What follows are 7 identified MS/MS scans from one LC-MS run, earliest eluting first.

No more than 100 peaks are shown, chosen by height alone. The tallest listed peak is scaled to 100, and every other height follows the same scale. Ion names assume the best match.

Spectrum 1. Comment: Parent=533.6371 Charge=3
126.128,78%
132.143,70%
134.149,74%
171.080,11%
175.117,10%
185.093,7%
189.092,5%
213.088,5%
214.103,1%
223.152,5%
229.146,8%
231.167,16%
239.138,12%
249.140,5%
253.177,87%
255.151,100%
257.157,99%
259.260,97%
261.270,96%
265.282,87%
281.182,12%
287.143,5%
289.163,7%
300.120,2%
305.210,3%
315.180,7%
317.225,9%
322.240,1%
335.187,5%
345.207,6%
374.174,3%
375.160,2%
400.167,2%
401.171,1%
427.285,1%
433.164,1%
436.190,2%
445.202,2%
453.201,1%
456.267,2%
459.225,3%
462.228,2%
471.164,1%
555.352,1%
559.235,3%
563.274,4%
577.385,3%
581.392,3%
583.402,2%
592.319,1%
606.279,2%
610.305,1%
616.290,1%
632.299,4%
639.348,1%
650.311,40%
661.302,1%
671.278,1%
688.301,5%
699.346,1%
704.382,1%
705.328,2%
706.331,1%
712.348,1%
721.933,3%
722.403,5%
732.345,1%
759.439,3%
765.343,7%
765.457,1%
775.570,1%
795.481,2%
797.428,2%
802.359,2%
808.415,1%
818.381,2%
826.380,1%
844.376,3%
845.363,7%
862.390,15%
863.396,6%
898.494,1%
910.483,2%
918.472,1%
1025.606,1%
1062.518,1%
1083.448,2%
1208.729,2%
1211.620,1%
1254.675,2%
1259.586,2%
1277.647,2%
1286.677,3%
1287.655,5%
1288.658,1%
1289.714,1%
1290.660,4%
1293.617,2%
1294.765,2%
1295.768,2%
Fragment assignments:
* 126.128 = tag reporter
* 132.143 = tag reporter
* 134.149 = tag reporter
* 175.117 = y1
* 374.174 = y3-NH3
* 445.202 = y4-NH3
* 462.228 = y4
* 563.274 = y5
* 632.299 = y6-H2O
* 650.311 = y6
* 704.382 = b8-NH3 2+
* 765.343 = y7
* 844.376 = y8-H2O
* 845.363 = y8-NH3
* 862.390 = y8
* 863.396 = y8 isotope
* 1208.729 = b6
* 1295.768 = b7
Putative IDs:
1. [+304.2071]-K[+304.2071]PDSTASER, very likely, 90%
Mods: a TMTpro tag on the N-terminus and a TMTpro tag on K1 | Mass error: -1.6 ppm | Cleavages seen: 8 of 8 | Protein's organism: Cricetulus griseus | Order not shown by the fragments: none

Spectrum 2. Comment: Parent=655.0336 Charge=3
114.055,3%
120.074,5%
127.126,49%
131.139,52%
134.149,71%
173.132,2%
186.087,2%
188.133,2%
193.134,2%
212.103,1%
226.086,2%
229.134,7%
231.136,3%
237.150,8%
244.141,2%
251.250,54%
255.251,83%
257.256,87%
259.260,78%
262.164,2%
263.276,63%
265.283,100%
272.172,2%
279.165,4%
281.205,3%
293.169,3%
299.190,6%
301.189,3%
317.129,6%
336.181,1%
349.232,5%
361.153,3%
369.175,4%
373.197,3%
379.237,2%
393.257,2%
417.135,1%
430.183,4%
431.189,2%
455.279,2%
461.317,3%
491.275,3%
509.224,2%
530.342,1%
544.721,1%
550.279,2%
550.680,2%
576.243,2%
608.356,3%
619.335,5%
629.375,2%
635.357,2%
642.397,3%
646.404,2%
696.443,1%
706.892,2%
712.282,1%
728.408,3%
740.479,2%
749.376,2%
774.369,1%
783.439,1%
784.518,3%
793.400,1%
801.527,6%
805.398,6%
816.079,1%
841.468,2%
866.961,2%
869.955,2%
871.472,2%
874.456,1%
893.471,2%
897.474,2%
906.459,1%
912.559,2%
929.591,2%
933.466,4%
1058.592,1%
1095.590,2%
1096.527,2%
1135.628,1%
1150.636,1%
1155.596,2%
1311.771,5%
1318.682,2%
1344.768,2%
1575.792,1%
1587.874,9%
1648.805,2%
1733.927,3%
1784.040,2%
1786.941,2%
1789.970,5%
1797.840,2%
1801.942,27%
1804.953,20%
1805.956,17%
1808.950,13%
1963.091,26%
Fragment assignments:
* 127.126 = tag reporter
* 131.139 = tag reporter
* 134.149 = tag reporter
* 272.172 = y2
* 491.275 = b2
* 608.356 = y8 2+
* 619.335 = b3
* 728.408 = y10-NH3 2+
* 801.527 = y4
* 805.398 = b5
* 912.559 = y5-NH3
* 929.591 = y5
* 933.466 = b6
* 1344.768 = y9
* 1963.091 = p
Putative IDs:
1. [+304.2071]-ADQEGQTQPK[+304.2071]PR, very likely, 90%
Mods: a TMTpro tag on the N-terminus and a TMTpro tag on K10 | Mass error: +0.5 ppm | Cleavages seen: 8 of 11 | Protein's organism: Cricetulus griseus | Order not shown by the fragments: A1-D2, P9-K10, P11-R12

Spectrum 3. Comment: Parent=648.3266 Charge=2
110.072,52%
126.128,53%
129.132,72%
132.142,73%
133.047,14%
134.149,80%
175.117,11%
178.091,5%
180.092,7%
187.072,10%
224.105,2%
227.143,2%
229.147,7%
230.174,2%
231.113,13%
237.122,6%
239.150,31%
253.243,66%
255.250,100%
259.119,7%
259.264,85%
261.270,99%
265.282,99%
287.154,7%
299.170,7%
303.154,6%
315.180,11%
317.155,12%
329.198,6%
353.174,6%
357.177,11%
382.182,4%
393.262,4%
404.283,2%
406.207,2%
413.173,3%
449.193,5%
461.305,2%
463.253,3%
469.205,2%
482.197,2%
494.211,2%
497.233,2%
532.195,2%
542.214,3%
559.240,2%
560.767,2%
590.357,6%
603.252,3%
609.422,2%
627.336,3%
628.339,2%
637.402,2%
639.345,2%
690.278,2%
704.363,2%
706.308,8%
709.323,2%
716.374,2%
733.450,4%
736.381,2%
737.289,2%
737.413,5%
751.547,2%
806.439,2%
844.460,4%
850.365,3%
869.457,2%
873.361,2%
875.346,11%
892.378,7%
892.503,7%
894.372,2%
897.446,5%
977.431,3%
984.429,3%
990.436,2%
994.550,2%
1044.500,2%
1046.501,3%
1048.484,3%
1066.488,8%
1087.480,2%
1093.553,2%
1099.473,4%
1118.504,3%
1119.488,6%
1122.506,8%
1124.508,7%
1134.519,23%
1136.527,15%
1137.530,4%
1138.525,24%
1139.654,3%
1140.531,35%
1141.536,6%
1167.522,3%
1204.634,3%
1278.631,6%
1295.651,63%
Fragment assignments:
* 110.072 = immonium H
* 126.128 = tag reporter
* 129.132 = tag reporter
* 132.142 = tag reporter
* 134.149 = tag reporter
* 175.117 = y1
* 382.182 = y3-NH3
* 404.283 = b1
* 461.305 = b2
* 542.214 = y4-NH3
* 559.240 = y4
* 590.357 = b3
* 706.308 = y5
* 737.413 = b4
* 869.457 = a5
* 875.346 = y7-NH3
* 892.378 = y7
* 897.446 = b5
* 1295.651 = p
Putative IDs:
1. [+304.2071]-VGEFC[+57.0215]HSR, very likely, 90%
Mods: a TMTpro tag on the N-terminus and carbamidomethylation on C5 | Mass error: -2.0 ppm | Cleavages seen: 6 of 7 | Protein's organism: Cricetulus griseus | Order not shown by the fragments: H6-S7

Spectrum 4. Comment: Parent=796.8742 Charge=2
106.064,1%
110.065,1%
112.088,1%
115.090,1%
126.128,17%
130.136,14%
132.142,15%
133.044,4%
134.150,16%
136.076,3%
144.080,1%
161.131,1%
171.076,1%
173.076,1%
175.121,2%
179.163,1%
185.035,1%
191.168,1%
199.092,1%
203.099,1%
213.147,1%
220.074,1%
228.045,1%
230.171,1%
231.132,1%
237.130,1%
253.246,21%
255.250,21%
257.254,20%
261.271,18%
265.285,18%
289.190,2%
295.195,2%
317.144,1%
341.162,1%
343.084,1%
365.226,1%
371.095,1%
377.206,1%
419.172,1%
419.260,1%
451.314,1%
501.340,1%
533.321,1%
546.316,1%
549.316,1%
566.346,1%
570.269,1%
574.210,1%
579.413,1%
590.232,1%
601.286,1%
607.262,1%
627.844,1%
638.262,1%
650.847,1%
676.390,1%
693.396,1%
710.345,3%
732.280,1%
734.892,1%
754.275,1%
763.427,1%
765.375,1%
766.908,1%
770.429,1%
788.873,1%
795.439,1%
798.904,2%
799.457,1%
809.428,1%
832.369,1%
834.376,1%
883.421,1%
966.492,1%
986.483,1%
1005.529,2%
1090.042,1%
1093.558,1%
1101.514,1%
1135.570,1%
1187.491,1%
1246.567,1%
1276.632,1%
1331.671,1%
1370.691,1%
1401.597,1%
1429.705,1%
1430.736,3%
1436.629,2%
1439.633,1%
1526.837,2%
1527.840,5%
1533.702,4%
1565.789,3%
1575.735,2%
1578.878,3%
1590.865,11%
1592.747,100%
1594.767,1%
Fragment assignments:
* 112.088 = immonium R-NH3
* 126.128 = tag reporter
* 130.136 = tag reporter
* 132.142 = tag reporter
* 133.044 = immonium C(cam)
* 134.150 = tag reporter
* 136.076 = immonium Y
* 175.121 = y1
* 419.172 = y3-NH3
* 590.232 = y5-NH3
* 607.262 = y5
* 710.345 = b4
* 883.421 = y7
* 986.483 = b6
* 1187.491 = y10
* 1401.597 = b10-NH3
* 1592.747 = p
Putative IDs:
1. [+304.2071]-TGSC[+57.0215]LYGNTC[+57.0215]R, very likely, 90%
Mods: a TMTpro tag on the N-terminus, carbamidomethylation on C4 and carbamidomethylation on C10 | Mass error: -4.3 ppm | Cleavages seen: 4 of 10 | Order not shown by the fragments: G2-C4, L5-Y6, G7-C10

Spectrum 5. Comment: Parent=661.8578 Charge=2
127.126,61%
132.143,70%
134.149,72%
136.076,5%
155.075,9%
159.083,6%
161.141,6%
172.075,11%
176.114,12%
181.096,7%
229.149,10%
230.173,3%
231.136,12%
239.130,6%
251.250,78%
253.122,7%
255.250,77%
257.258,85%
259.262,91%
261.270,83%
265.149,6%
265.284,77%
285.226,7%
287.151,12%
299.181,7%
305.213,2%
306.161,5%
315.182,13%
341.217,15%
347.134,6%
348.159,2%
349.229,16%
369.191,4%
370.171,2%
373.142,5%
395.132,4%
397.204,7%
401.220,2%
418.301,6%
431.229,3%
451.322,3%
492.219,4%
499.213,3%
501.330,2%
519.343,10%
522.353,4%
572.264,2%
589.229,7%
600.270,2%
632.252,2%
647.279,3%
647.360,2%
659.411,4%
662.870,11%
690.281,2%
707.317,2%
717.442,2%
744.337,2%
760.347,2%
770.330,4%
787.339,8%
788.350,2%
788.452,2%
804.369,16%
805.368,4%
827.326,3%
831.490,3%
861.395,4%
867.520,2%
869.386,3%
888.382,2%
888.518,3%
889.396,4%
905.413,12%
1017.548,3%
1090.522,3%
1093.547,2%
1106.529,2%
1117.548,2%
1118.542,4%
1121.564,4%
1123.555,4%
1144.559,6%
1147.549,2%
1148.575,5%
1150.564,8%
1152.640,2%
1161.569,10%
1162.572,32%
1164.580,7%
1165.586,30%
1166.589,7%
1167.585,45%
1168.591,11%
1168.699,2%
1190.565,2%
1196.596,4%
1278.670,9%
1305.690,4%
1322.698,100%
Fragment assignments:
* 127.126 = tag reporter
* 132.143 = tag reporter
* 134.149 = tag reporter
* 305.213 = cleaved tag
* 306.161 = y2
* 418.301 = b1
* 492.219 = y4
* 501.330 = b2-H2O
* 519.343 = b2
* 589.229 = y5-NH3
* 690.281 = y6-NH3
* 707.317 = y6
* 717.442 = b4
* 787.339 = y7-NH3
* 804.369 = y7
* 805.368 = y7 isotope
* 831.490 = b5
* 888.382 = y8-NH3
* 888.518 = b6
* 905.413 = y8
* 1017.548 = b7
* 1148.575 = b8
* 1322.698 = p
Putative IDs:
1. [+304.2071]-LTPTNGEMR, very likely, 90%
Mods: a TMTpro tag on the N-terminus | Mass error: +1.9 ppm | Cleavages seen: 8 of 8 | Order not shown by the fragments: none

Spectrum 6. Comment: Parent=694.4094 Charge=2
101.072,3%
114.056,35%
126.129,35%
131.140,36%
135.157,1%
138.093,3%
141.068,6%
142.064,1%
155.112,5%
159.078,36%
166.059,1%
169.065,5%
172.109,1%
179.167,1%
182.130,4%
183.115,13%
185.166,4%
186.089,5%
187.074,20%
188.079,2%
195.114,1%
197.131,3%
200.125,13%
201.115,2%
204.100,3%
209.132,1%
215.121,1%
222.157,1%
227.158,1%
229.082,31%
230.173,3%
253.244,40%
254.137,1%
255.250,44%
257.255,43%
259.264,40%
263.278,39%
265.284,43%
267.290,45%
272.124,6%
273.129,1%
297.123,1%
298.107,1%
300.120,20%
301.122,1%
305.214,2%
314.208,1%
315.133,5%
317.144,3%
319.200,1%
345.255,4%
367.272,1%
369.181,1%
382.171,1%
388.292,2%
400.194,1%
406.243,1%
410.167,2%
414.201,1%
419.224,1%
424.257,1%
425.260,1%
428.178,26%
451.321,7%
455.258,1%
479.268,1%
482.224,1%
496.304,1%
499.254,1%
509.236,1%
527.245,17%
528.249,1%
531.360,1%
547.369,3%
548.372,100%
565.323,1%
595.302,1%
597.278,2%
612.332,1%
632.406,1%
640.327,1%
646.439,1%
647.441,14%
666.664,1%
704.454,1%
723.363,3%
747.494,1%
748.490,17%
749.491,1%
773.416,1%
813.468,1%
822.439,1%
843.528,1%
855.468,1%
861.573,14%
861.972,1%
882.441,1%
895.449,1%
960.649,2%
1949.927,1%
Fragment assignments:
* 101.072 = immonium Q
* 114.056 = b1
* 126.129 = tag reporter
* 131.140 = tag reporter
* 135.157 = tag reporter
* 229.082 = b2
* 272.124 = a3
* 273.129 = a3 isotope
* 300.120 = b3
* 301.122 = b3 isotope
* 305.214 = cleaved tag
* 314.208 = int. VIT
* 315.133 = int. DAQ
* 410.167 = b4-H2O
* 414.201 = int. DAQV
* 428.178 = b4
* 451.321 = y1
* 499.254 = a5
* 509.236 = b5-H2O
* 527.245 = b5
* 528.249 = b5 isotope
* 548.372 = y2
* 612.332 = a6
* 640.327 = b6
* 647.441 = y3
* 723.363 = b7-H2O
* 748.490 = y4
* 749.491 = y4 isotope
* 822.439 = b8-H2O
* 861.573 = y5
* 960.649 = y6
Putative IDs:
1. [+42.0106]-ADAQVITVPK[+304.2071], near certain, 99%
Mods: acetylation on the N-terminus and a TMTpro tag on K10 | Mass error: -0.1 ppm | Cleavages seen: 9 of 9 | Protein's organism: Cricetulus griseus | Order not shown by the fragments: none

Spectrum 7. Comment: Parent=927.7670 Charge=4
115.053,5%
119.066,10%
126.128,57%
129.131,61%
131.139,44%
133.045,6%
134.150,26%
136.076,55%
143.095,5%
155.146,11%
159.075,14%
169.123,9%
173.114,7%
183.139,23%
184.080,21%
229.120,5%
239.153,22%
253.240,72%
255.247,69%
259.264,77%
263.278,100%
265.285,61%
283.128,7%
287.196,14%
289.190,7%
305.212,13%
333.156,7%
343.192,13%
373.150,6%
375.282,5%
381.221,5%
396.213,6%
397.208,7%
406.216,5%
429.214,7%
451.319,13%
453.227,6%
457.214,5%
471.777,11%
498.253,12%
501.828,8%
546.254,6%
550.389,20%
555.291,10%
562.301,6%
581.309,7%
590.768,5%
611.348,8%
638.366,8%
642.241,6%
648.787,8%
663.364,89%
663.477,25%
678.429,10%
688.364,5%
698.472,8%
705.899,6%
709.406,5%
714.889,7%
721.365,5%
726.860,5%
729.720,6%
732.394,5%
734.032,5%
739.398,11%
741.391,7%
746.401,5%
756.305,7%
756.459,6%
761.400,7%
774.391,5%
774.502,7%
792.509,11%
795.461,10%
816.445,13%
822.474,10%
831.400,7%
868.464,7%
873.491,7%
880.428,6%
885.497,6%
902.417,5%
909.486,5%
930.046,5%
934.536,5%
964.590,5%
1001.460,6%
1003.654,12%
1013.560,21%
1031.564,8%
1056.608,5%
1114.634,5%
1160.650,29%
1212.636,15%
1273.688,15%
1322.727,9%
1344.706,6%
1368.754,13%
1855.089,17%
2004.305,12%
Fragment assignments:
* 126.128 = tag reporter
* 129.131 = tag reporter
* 131.139 = tag reporter
* 134.150 = tag reporter
* 305.212 = cleaved tag
* 451.319 = y1
* 501.828 = y6 2+
* 550.389 = y2
* 663.364 = b4
* 663.477 = y3
* 774.502 = y4-H2O
* 792.509 = y4
* 873.491 = b6
* 1013.560 = b8-H2O
* 1031.564 = b8
* 1273.688 = b10
* 1368.754 = b11-H2O
Putative IDs:
1. [+304.2071]-DGSVPLSAEILAGGC[+57.0215]AGGSQVIFTNPLEIVK[+304.2071], very likely, 90%
Mods: a TMTpro tag on the N-terminus, carbamidomethylation on C15 and a TMTpro tag on K31 | Mass error: +7.8 ppm | Cleavages seen: 9 of 30 | Order not shown by the fragments: D1-V4, P5-L6, S7-A8, E9-I10, L11-N25, P26-L27

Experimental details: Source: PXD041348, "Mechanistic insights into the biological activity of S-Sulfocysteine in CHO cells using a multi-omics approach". The sample originates from Cricetulus griseus. The sample: run type: fraction series; strain: CHO-K1 GS; material: cells; extract: tryptic peptides, high pH reversed-phase fraction; fraction: fraction 2. Proteolysis: trypsin. Instrument = timsTOF Pro.